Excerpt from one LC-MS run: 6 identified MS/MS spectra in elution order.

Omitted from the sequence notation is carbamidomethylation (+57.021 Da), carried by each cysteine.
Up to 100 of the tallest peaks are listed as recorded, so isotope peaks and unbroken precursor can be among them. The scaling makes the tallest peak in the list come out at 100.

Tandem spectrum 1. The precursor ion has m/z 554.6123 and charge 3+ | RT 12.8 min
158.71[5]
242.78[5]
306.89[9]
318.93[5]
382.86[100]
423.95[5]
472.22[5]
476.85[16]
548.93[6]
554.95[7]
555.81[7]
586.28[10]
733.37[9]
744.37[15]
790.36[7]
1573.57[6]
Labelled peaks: 744.37 -> y7 | 472.22 -> b4 | 586.28 -> b5 +N | 790.36 -> b7 +FG | 548.93 -> p-NH3 3+
Peptide call: RNSNNFGKGNNNAVR
P(correct): 90%
Other candidates: none found

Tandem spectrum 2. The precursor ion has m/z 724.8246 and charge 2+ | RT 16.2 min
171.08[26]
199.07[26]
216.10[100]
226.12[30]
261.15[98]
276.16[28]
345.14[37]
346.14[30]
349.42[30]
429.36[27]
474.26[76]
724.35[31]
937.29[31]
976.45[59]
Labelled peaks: 261.15 -> y2 +NK | 474.26 -> y4 +NV | 976.45 -> y8 | 216.10 -> b2 +TN | 345.14 -> b3 +E | 199.07 -> b2-NH3
Peptide call: TNEQCDNINVNK
P(correct): 90%
Other candidates: none found

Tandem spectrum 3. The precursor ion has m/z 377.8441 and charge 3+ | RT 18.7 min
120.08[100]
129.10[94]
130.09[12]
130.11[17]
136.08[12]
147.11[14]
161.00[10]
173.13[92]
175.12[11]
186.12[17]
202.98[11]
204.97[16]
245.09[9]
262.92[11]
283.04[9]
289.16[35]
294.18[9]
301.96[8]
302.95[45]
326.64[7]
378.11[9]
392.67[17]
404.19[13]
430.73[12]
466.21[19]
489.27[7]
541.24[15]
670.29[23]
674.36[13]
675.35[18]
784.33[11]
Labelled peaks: 175.12 -> y1 +R | 289.16 -> y2 +N | 404.19 -> y3 +D | 541.24 -> y4 +H | 670.29 -> y5 +E | 784.33 -> y6 +N | 392.67 -> y6 2+ | 466.21 -> y7 2+ +F | 326.64 -> y5-H2O 2+ | 173.13 -> a2 | 120.08 -> F immonium
Peptide call: SIFNEHDNR
P(correct): 99%
Other candidates: none found

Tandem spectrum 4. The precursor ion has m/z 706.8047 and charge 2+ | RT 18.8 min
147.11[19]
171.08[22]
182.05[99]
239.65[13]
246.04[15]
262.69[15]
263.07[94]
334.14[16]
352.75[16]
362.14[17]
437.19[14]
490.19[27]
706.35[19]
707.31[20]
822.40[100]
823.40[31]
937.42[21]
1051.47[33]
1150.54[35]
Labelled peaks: 147.11 -> y1 +K | 822.40 -> y7 | 937.42 -> y8 +D | 1051.47 -> y9 +N | 1150.54 -> y10 +V | 263.07 -> b2 +DM[+15.9949] | 362.14 -> b3 +V | 334.14 -> a3 | 490.19 -> int DPNY | 823.40 -> y7 13C
Peptide call: DM[+15.9949]VNDPNYDSVK
P(correct): 90%
Other candidates: none found

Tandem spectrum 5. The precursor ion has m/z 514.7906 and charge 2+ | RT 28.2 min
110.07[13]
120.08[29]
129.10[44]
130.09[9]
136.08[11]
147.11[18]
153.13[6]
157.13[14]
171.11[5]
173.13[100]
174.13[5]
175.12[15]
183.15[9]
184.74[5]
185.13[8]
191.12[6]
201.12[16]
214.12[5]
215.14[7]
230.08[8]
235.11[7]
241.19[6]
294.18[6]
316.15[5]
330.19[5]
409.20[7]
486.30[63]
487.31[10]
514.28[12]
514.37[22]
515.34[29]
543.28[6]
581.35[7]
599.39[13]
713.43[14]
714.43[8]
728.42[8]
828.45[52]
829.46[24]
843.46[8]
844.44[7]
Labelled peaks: 175.12 -> y1 +R | 486.30 -> y4 +PIT | 599.39 -> y5 +L | 713.43 -> y6 +N | 828.45 -> y7 +D | 201.12 -> b2 +SI | 543.28 -> b5 +DNL | 173.13 -> a2 | 215.14 -> int IT | 230.08 -> int DN | 174.13 -> a2 13C | 487.31 -> y4 13C | 714.43 -> y6 13C | 829.46 -> y7 13C
Peptide call: SIDNLPITR
P(correct): 99%
Other candidates: none found

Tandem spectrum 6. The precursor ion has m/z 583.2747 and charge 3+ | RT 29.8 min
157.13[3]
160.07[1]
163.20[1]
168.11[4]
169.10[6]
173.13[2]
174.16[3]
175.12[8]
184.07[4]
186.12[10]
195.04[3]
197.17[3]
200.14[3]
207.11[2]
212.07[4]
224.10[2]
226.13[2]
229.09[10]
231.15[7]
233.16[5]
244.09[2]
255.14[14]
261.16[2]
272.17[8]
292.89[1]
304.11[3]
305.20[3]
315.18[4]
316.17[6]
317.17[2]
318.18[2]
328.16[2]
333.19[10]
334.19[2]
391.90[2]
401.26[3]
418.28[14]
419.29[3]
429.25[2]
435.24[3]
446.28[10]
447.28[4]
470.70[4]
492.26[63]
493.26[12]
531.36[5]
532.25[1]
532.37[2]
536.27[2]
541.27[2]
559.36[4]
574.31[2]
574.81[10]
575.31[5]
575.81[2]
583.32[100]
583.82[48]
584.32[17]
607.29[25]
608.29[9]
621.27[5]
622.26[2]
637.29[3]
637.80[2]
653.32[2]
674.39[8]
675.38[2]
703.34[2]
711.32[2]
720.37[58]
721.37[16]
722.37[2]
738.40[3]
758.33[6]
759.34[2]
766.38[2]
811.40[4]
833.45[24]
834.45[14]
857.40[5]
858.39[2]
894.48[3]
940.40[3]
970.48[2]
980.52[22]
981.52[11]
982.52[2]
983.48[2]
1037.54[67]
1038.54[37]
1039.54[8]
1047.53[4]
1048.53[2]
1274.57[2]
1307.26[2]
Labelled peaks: 621.27 -> y5 | 758.33 -> y6 +H | 857.40 -> y7 +V | 970.48 -> y8 +I | 536.27 -> y9 2+ +T | 637.29 -> y11 2+ +SD | 229.09 -> b2 +NN | 328.16 -> b3 +V | 212.07 -> b2-NH3 | 637.80 -> y11 2+ 13C | 759.34 -> y6 13C
Peptide call: NNVFSDTIVHNMNDK
P(correct): 90%
Other candidates: none found
Looks chimeric with: KGFILDGYPR (2+, m/z 583.32): 175.12 -> y1 | 186.12 -> b2 | 272.17 -> y2 | 333.19 -> b3 | 435.24 -> y3 | 446.28 -> b4 | 492.26 -> y4 | 559.36 -> b5 | 607.29 -> y5 | 674.39 -> b6 | 720.37 -> y6 | 833.45 -> y7 | 894.48 -> b8 | 980.52 -> y8 | 1037.54 -> y9

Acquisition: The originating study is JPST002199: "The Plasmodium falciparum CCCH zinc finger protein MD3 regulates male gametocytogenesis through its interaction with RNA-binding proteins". The study asks how the CCCH zinc finger protein MD3 controls male gametocyte development in Plasmodium falciparum. Proximity labelling (BioID) of MD3 in gametocytes, followed by mass spectrometry of the biotinylated proteins, was used to map its interaction network. Proteolytic enzyme: trypsin. Fragmented by HCD.